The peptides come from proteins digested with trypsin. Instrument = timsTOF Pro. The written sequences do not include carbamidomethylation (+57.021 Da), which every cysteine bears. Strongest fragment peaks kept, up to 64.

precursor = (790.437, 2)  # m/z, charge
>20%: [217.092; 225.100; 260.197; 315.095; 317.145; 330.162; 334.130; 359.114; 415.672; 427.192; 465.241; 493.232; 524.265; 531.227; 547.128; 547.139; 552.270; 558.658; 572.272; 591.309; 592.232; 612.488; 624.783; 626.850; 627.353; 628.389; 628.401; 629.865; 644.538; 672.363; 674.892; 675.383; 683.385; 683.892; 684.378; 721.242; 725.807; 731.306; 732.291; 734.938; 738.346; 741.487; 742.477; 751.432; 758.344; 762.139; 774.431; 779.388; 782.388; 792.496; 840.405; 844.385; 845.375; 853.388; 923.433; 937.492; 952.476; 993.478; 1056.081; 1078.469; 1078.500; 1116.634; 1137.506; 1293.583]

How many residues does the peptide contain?
It contains 14 residues.

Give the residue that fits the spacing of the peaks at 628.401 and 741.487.
The distance between the peaks is 113.086, which fits the residue mass of leucine or isoleucine (L/I), 113.084.

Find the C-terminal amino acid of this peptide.
K, lysine.

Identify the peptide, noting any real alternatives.
DVLHSWTIPTLGLK - 99%

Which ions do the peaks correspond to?
260.197 = y2, 628.401 = y6, 741.487 = y7, 626.850 = y11++, 683.385 = y12++, 465.241 = b4, 552.270 = b5, 738.346 = b6, 952.476 = b8, 674.892 = y12-NH3++

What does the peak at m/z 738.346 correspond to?
Assignment for m/z 738.346: b6, i.e. the first 6 residues (DVLHSW), charge 1+.